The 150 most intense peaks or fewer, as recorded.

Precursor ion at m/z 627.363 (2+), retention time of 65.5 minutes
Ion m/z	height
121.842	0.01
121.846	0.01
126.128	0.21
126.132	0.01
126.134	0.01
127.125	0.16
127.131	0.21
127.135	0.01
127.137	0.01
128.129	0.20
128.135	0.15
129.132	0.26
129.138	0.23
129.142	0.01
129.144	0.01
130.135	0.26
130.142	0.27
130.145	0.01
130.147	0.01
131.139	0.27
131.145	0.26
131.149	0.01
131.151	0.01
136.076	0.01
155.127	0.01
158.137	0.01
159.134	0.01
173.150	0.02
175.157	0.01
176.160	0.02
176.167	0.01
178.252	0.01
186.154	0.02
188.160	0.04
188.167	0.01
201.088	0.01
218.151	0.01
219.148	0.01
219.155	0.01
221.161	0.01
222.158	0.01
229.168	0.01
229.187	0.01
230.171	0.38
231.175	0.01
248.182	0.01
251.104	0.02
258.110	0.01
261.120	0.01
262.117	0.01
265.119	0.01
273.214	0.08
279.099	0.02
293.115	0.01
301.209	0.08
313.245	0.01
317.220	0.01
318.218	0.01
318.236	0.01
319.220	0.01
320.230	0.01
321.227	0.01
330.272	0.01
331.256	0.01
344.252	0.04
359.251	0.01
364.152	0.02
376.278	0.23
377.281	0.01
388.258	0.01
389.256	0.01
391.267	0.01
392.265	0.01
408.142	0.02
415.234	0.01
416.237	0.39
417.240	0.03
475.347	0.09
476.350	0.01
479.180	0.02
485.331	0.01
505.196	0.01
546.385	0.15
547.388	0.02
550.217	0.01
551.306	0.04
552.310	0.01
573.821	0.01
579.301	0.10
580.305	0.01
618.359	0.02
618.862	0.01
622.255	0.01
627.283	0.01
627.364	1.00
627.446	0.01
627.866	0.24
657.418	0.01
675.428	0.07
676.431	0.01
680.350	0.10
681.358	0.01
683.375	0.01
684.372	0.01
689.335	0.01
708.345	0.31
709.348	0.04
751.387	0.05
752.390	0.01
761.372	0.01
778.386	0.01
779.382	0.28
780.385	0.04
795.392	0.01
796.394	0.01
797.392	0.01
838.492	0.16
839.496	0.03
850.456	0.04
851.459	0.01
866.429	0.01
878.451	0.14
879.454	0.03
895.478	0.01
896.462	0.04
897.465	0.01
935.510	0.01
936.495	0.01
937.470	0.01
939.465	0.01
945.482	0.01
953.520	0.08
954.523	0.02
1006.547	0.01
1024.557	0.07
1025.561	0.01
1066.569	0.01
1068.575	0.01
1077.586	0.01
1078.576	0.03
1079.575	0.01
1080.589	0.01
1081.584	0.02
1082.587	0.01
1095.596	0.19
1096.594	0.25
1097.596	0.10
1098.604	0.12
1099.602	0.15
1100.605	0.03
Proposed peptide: [+229.1629]-ADYEAVK[+229.1629] [99%]
Mods: a TMT 6/10/11-plex tag on the N-terminus and a TMT 6/10/11-plex tag on K7; Theoretical neutral mass: 1252.7069 Da; Matched intensity: 82%; Cleavages seen: 6 of 6; Protein: peptidylprolyl isomerase (Dhaf_0132, B8FZB8); Observed mass: 1252.711 Da; Order not fixed by the main ion series: none
Ions assigned: 376.278 y1, 475.347 y2, 546.385 y3, 675.428 y4, 838.492 y5, 953.520 y6, 301.209 b1, 416.237 b2, 579.301 b3, 708.345 b4, 779.382 b5, 878.451 b6, 359.251 y1-NH3, 657.418 y4-H2O, 935.510 y6-H2O, 936.495 y6-NH3, 761.372 b5-H2O, 273.214 a1, 551.306 a3, 680.350 a4, 751.387 a5, 850.456 a6, 618.359 parent-H2O^2+, 627.364 parent^2+, 201.088 EA internal, 251.104 DY-CO internal, 265.119 YE-CO internal, 279.099 DY internal, 293.115 YE internal, 364.152 YEA internal, 408.142 DYE internal, 479.180 DYEA internal, 136.076 imm Y, 230.171 cleaved tag, 126.128 reporter ion, 126.132 reporter ion, 126.134 reporter ion, 127.125 reporter ion, 127.131 reporter ion, 127.135 reporter ion, 127.137 reporter ion, 128.129 reporter ion, 128.135 reporter ion, 129.132 reporter ion, 129.138 reporter ion, 129.142 reporter ion, 129.144 reporter ion, 130.135 reporter ion, 130.142 reporter ion, 130.145 reporter ion, 130.147 reporter ion, 131.139 reporter ion, 131.145 reporter ion, 131.149 reporter ion, 131.151 reporter ion, 231.175 cleaved tag isotope, 377.281 y1 isotope, 417.240 b2 isotope, 476.350 y2 isotope, 547.388 y3 isotope, 552.310 a3 isotope, 580.305 b3 isotope, 618.862 parent-H2O^2+ isotope, 627.866 parent^2+ isotope, 676.431 y4 isotope, 681.358 a4 isotope, 709.348 b4 isotope, 752.390 a5 isotope, 780.385 b5 isotope, 839.496 y5 isotope, 851.459 a6 isotope, 879.454 b6 isotope, 954.523 y6 isotope

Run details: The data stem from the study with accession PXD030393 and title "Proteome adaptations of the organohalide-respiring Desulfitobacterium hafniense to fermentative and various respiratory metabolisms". The sample comes from Desulfitobacterium hafniense DCB-2. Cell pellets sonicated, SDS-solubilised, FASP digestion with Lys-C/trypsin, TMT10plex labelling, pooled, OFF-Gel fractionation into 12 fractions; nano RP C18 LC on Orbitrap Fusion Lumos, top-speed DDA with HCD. The sample: strain: DCB-2; material: cells; extract: OFF-Gel peptide fraction; fraction: 01. Digestion of the proteins employed trypsin. MS/MS on Orbitrap Fusion Lumos, fragmentation by HCD.